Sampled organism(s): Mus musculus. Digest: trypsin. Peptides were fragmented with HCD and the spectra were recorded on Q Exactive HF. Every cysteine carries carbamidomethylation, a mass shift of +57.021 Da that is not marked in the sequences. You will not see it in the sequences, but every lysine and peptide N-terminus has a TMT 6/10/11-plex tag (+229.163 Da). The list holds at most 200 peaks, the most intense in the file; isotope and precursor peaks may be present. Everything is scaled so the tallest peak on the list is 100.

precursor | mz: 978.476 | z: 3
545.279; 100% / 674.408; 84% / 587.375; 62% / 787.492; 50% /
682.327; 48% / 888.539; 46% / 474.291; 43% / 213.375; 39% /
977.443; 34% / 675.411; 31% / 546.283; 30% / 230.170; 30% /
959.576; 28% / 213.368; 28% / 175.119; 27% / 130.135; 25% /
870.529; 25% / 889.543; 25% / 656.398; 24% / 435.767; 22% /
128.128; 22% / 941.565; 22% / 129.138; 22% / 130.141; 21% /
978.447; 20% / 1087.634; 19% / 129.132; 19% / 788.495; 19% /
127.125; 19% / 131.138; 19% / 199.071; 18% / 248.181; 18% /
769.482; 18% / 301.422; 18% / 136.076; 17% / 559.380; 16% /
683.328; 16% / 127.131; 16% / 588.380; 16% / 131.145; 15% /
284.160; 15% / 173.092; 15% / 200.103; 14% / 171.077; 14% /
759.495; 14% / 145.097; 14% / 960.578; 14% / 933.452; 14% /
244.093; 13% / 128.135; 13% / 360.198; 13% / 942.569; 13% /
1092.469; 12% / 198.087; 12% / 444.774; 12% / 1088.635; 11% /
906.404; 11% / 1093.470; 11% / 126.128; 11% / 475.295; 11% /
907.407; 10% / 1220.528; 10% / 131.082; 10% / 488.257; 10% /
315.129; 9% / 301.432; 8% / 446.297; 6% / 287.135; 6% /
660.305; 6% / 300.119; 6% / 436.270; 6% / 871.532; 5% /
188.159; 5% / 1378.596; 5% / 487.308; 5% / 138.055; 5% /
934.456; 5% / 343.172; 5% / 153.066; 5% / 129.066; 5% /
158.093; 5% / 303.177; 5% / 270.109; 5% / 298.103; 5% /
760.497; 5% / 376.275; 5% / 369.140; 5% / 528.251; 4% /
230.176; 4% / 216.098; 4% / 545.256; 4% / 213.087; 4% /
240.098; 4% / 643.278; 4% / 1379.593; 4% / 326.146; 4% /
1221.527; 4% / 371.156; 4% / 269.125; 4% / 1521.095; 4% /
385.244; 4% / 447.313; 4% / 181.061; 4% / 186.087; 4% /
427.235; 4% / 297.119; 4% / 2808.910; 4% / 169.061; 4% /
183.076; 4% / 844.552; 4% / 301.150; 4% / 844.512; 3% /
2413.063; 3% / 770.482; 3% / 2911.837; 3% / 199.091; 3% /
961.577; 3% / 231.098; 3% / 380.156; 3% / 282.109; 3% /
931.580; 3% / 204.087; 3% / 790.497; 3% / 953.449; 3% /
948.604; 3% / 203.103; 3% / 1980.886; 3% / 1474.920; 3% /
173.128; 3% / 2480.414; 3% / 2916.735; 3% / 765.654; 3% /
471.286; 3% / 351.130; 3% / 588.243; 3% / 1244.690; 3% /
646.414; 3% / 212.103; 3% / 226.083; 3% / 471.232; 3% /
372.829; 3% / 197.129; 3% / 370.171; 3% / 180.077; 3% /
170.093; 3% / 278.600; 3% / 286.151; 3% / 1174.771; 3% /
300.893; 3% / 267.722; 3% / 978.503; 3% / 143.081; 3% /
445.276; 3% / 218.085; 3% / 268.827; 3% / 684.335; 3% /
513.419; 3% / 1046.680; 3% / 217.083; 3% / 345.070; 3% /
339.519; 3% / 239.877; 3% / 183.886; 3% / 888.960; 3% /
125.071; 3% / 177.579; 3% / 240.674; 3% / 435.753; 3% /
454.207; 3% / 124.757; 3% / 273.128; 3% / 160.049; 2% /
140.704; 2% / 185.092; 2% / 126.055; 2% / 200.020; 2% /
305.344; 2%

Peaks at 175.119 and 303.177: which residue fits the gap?
Difference 128.058, in line with glutamine (Q) (residue mass 128.059).

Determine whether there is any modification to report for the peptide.
Yes. Modification(s): oxidation on M19.

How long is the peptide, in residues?
25 residues in total.

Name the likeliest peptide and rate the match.
PFISITAQSSTESAQDAYM[Oxidation]DGQGQR (confidence 90%)

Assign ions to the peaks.
545.279: y5; 674.408: b4; 587.375: b3; 787.492: b5; 888.539: b6; 474.291: b2; 977.443: y9-64; 675.411: b4 M+1; 546.283: y5 M+1; 230.170: tag ion; 959.576: b7; 175.119: y1; 130.135: tag reporter; 870.529: b6-18; 889.543: b6 M+1; 656.398: b4-18; 128.128: tag reporter; 941.565: b7-18; 129.138: tag reporter; 130.141: tag reporter; 978.447: y9-64 M+1; 1087.634: b8; 129.132: tag reporter; 788.495: b5 M+1; 127.125: tag reporter; 131.138: tag reporter; 199.071: int(ES-18); 769.482: b5-18; 136.076: imm Y; 559.380: a3; 127.131: tag reporter; 588.380: b3 M+1; 131.145: tag reporter; 173.092: int(TA); 200.103: int(AQ); 759.495: a5; 145.097: int(TA-28); 960.578: b7 M+1; 244.093: int(QD); 128.135: tag reporter; 360.198: y3; 942.569: b7-18 M+1; 1092.469: y10-64; 198.087: int(QS-18); 1088.635: b8 M+1; 906.404: y8-64; 1093.470: y10-64 M+1; 126.128: tag reporter; 475.295: b2 M+1; 907.407: y8-64 M+1; 1220.528: y11-64; 488.257: y4; 315.129: int(AQD); 446.297: a2; 287.135: int(AQS); 660.305: y6; 871.532: b6-18 M+1; 1378.596: y13-64; 343.172: y3-17; 158.093: y1-17; 303.177: y2; 760.497: a5 M+1; 528.251: y5-17; 216.098: int(QS); 213.087: int(TE-18); 643.278: y6-17; 1379.593: y13-64 M+1; 1221.527: y11-64 M+1; 269.125: int(AQS-18); 186.087: int(GQ); 301.150: int(TAQ); 770.482: b5-18 M+1; 199.091: int(QS-18) M+1; 961.577: b7 M+2; 231.098: int(TE); 931.580: a7; 203.103: int(TE-28); 646.414: a4; 471.232: y4-17; 286.151: y2-17; 217.083: int(ES)

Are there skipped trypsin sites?
Zero.